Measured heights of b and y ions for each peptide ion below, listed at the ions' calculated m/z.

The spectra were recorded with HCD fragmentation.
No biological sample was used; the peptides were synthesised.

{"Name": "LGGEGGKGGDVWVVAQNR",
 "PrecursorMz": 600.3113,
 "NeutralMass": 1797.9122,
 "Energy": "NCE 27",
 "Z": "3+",
 "mz_array": [171.11, 175.12, 228.13, 244.63, 289.16, 294.17, 343.70, 357.18, 414.70, 417.22, 436.74, 464.23, 488.26, 557.27, 587.33, 599.31, 600.81, 606.80, 656.34, 656.34, 686.39, 691.86, 693.37, 713.36, 721.88, 786.40, 814.91, 828.38, 843.42, 872.47, 927.45, 971.54, 1113.53, 1200.61, 1212.60],
 "intensity_array": [6, 2, 2, 1, 4, 6, 4, 4, 2, 16, 3, 4, 59, 31, 100, 3, 3, 19, 3, 3, 44, 1, 1, 2, 7, 3, 10, 8, 18, 10, 44, 1, 27, 1, 8],
 "assignment": ["b2", "y1", "b3", "y4^2", "y2", "y5^2", "y6^2", "b4", "b10^2", "y3", "y7^2", "b11^2", "y4", "b12^2", "y5", "b7", "y11^2", "b13^2", "b8", "b14^2", "y6", "b15^2", "y13^2", "b9", "y14^2", "y15^2", "y16^2", "b10", "y17^2", "y7", "b11", "y8", "b12", "y11", "b13"]}

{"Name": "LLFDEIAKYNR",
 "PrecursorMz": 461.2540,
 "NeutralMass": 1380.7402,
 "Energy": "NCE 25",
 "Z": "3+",
 "mz_array": [175.12, 227.18, 289.16, 326.18, 382.72, 447.25, 452.23, 504.76, 578.29, 580.32, 618.31, 634.84, 651.36, 764.44, 893.48, 1008.51, 1155.58],
 "intensity_array": [1, 10, 1, 1, 1, 5, 3, 8, 100, 3, 1, 32, 7, 3, 1, 1, 1],
 "assignment": ["y1", "b2", "y2", "y5^2", "y6^2", "y7^2", "y3", "y8^2", "y9^2", "y4", "b5", "y10^2", "y5", "y6", "y7", "y8", "y9"]}

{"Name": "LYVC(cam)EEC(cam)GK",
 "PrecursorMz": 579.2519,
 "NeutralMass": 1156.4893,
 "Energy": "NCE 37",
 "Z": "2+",
 "mz_array": [147.11, 204.13, 277.15, 364.16, 376.22, 391.64, 493.21, 622.25, 782.28, 881.35, 1044.41],
 "intensity_array": [8, 20, 61, 89, 1, 6, 39, 39, 100, 70, 15],
 "assignment": ["y1", "y2", "b2", "y3", "b3", "y6^2", "y4", "y5", "y6", "y7", "y8"]}